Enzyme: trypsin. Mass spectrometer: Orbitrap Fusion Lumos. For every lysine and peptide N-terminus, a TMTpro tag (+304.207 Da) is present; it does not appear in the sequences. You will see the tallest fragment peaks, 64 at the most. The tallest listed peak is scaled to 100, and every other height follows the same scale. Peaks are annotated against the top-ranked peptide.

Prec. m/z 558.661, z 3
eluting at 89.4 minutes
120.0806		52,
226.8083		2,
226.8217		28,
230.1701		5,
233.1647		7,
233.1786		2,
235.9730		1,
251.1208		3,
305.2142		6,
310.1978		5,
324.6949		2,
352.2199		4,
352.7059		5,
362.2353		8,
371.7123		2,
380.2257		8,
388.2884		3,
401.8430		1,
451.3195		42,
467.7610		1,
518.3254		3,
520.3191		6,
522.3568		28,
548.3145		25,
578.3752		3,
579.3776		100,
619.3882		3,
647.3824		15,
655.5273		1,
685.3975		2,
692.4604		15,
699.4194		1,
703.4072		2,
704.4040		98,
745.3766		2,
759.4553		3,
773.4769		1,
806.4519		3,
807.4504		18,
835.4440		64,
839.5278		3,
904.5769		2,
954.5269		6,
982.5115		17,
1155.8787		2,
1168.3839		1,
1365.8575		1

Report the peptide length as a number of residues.
10 residues long.

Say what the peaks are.
imm F at 120.0806 | tag ion at 305.2142 | b1 at 362.2353 | y1 at 451.3195 | a2 at 520.3191 | y2 at 522.3568 | b2 at 548.3145 | y3 at 579.3776 | a3 at 619.3882 | b3 at 647.3824 | y4 at 692.4604 | b4 at 704.4040 | a5 at 807.4504 | b5 at 835.4440 | y5 at 839.5278 | b6 at 982.5115

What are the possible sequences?
GWVGMFLGAK 99%

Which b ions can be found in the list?
b1, b2, b3, b4, b5 and b6.

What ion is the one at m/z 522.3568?
At m/z 522.3568 the ion is y2, which denotes the last 2 residues (AK), charge 1+.

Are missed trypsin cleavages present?
None.

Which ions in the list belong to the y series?
y1, y2, y3, y4 and y5.